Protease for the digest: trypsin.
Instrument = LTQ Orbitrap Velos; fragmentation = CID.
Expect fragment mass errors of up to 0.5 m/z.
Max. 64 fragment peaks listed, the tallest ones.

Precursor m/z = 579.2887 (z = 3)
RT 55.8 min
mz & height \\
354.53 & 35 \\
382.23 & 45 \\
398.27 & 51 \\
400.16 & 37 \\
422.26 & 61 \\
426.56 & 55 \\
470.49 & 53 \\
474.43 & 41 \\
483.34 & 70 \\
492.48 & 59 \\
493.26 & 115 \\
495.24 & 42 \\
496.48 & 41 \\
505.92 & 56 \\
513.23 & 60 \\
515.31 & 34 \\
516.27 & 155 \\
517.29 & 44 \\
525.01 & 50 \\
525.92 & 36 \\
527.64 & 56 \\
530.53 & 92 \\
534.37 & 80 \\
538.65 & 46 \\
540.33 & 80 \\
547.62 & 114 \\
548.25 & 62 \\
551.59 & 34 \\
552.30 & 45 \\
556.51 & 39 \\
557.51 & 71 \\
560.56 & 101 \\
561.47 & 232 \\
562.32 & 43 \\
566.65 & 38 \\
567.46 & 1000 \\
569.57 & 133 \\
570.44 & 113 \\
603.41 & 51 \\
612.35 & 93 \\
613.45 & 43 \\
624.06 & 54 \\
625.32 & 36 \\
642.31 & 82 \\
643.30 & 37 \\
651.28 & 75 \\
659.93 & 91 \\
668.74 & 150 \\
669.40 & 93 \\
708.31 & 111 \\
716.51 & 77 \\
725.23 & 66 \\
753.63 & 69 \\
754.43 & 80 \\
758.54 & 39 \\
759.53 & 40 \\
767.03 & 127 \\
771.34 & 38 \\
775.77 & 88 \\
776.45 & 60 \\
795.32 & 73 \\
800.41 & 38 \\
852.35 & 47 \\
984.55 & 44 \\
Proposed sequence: ANTILEELGSGASAQM[+15.9949]K
Certainty: 0.99
Close rivals: none found
PTMs: oxidation on M16; Elemental formula: C71H122N20O28S; Matched intensity: 30%; Bonds covered: 11 of 16; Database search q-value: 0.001; Precursor neutral mass: 1734.844 Da; Residues whose order the peaks leave open: A1-N2, T3-I4, A12-S13, Q15-K17
Marked peaks: 398.27 (y8^2), 400.16 (b4), 422.26 (y3), 483.34 (y10^2), 493.26 (y4), 495.24 (b5-H2O), 513.23 (b5), 547.62 (y11^2), 612.35 (y12^2), 625.32 (b6-NH3), 642.31 (b6), 643.30 (b6 iso1), 651.28 (y6), 659.93 (y13-H2O^2), 668.74 (y13^2), 708.31 (y7), 754.43 (b7-NH3), 767.03 (y15-H2O^2), 771.34 (b7), 775.77 (y15^2), 852.35 (y9)